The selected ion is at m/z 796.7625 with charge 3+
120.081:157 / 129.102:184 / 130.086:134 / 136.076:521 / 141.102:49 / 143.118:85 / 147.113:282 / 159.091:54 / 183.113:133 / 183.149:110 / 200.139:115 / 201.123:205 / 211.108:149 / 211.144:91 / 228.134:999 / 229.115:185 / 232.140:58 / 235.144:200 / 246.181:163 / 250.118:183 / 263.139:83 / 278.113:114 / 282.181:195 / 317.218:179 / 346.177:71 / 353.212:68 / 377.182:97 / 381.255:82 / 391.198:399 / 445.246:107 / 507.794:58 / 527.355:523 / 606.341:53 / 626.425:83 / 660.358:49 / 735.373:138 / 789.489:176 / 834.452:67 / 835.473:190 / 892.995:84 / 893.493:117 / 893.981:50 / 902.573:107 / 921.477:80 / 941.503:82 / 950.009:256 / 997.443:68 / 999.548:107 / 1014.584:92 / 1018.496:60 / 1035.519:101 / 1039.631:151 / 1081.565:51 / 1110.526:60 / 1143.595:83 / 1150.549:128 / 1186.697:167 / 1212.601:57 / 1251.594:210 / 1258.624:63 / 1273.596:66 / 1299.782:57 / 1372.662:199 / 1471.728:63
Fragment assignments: [(228.134, "b2"), (527.355, "y5"), (136.076, "imm(Y)"), (391.198, "b3"), (147.113, "y1"), (950.009, "y18²⁺"), (235.144, "YV-CO internal"), (282.181, "PIA internal"), (835.473, "y16²⁺"), (129.102, "y1-H2O"), (250.118, "NY-CO internal"), (317.218, "y3"), (789.489, "y7"), (1186.697, "y10"), (246.181, "y2"), (120.081, "imm(F)"), (1039.631, "y9"), (211.108, "b2-NH3"), (130.086, "y1-NH3"), (893.493, "y17²⁺ iso1"), (200.139, "a2"), (278.113, "NY internal"), (183.149, "PI-CO internal"), (902.573, "y8"), (999.548, "y19²⁺"), (377.182, "NYV internal"), (211.144, "PI internal"), (892.995, "y17²⁺"), (263.139, "YV internal"), (626.425, "y6"), (941.503, "y18-NH3²⁺"), (1299.782, "y11")]
Proposed sequence: INYVNN[Deamidated]GGGAQIFHIYVPIAVK, 0.95
Mods: deamidation on N6; Precursor mass error: +0.8 ppm; Backbone bonds with an ion: 15 of 21; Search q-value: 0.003

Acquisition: The digest was prepared with trypsin. Acquisition: HCD on Q Exactive HF.